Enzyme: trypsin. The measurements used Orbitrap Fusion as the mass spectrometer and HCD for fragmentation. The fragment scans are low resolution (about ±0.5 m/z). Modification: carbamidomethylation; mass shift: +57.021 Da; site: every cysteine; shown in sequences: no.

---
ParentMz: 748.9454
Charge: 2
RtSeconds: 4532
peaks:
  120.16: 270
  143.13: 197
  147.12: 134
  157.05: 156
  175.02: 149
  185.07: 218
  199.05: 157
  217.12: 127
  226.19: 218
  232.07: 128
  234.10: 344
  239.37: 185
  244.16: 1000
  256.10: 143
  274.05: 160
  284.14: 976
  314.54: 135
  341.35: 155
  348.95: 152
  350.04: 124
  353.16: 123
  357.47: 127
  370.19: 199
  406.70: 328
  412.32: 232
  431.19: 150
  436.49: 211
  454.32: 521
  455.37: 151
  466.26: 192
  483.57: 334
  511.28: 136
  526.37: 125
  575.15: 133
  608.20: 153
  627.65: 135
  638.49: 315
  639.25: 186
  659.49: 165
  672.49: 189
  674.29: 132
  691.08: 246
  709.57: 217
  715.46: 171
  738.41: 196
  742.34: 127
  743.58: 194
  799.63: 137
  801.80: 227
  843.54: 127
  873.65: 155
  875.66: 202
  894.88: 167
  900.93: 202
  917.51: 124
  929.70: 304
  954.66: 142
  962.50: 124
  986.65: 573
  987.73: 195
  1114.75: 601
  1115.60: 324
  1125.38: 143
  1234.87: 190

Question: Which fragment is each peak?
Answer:
ion	m/z
y1 +K	147.12
y2 +P	244.16
y3 +I	357.47
y4 +P	454.32
y6 +LA	638.49
y7 +A	709.57
y9 +GY	929.70
y10 +G	986.65
y12 +GA	1114.75
b3 +GLI	284.14
b6 +VGA	511.28
y2-H2O	226.19
b11-H2O	954.66
a2	143.13
a5	412.32
y4 isotope	455.37
y10 isotope	987.73
y12 isotope	1115.60

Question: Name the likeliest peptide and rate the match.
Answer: GLIVGAGGYALAPIPK
Match probability: 99%